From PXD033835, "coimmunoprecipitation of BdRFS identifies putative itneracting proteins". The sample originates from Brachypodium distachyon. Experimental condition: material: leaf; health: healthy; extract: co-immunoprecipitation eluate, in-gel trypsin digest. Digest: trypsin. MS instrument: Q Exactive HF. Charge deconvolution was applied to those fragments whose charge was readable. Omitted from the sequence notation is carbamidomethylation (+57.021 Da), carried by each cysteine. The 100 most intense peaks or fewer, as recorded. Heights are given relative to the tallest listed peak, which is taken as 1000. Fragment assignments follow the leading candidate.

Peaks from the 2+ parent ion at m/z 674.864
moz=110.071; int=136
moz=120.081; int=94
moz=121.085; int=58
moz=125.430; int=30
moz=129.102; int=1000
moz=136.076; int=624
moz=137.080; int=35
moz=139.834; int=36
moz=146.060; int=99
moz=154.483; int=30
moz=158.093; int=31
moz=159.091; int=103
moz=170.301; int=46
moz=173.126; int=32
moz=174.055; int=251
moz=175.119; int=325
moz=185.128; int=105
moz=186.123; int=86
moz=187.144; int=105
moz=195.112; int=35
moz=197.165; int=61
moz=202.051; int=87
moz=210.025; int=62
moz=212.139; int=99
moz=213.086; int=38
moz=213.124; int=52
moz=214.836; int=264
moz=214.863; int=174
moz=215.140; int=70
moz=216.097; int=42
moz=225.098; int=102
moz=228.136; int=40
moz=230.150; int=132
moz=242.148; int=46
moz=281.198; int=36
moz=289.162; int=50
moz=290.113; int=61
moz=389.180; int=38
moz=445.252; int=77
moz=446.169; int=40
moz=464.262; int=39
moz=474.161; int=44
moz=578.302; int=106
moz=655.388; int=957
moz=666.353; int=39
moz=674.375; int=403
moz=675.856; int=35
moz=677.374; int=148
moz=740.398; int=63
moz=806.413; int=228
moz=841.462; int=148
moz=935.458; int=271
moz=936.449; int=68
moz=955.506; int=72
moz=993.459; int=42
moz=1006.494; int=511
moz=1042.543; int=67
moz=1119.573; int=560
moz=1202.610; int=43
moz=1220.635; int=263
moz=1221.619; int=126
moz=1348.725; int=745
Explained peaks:
- 175.119: y1 +R
- 464.262: y4 +AAF
- 578.302: y5 +N
- 677.374: y6 +V
- 806.413: y7 +E
- 935.458: y8 +E
- 1006.494: y9 +A
- 1119.573: y10 +L
- 1220.635: y11 +T
- 230.150: b2 +KT
- 158.093: y1-NH3
- 1202.610: y11-H2O
- 212.139: b2-H2O
- 213.124: b2-NH3
- 666.353: precursor-NH3++
- 1348.725: precursor
- 120.081: imm F
Possible peptides:
- KTLAEEVNAAFR, confident
Formula: C59H97N17O19
Monoisotopic mass: 1347.7147 Da
Explained intensity: 38%
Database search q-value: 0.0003
Species: Brachypodium distachyon
Observed mass: 1347.713 Da